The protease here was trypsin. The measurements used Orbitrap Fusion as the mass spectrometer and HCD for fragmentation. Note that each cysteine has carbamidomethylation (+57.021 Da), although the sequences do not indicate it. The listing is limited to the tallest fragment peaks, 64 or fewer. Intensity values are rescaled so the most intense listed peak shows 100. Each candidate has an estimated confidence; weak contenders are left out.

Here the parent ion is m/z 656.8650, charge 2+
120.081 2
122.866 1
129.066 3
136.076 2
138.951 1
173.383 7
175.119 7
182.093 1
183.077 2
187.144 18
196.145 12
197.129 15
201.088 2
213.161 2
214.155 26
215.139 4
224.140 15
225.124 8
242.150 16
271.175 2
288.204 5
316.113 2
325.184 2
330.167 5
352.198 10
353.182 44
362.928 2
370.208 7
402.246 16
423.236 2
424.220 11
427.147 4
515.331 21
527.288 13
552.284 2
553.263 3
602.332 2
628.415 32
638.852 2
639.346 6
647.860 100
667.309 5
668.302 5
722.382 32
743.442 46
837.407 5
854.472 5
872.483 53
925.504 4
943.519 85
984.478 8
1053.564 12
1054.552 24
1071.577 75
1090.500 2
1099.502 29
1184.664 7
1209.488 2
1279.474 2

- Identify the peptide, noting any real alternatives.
  QLQAEDLLNLR (almost certain)

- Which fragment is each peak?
  647.860 (precursor-H2O(2+)), 943.519 (y8), 1071.577 (y9), 872.483 (y7), 743.442 (y6), 353.182 (b3-NH3), 628.415 (y5), 214.155 (a2), 1054.552 (y9-NH3), 515.331 (y4), 242.150 (b2), 402.246 (y3), 224.140 (b2-H2O), 527.288 (y9-H2O(2+)), 1053.564 (y9-H2O), 424.220 (b4-NH3), 352.198 (b3-H2O), 225.124 (b2-NH3), 370.208 (b3), 1184.664 (y10), 175.119 (y1), 288.204 (y2), 854.472 (y7-H2O), 667.309 (b6-H2O), 925.504 (y8-H2O), 553.263 (b5-NH3), 423.236 (b4-H2O), 316.113 (internal AED), 201.088 (internal AE), 183.077 (internal AE-H2O), 552.284 (b5-H2O), 271.175 (y2-NH3)
Looks chimeric with: TLDFDPSSIYR (2+, m/z 657.32): 215.139 (b2), 330.167 (b3), 722.382 (y6), 837.407 (y7), 984.478 (y8), 1099.502 (y9)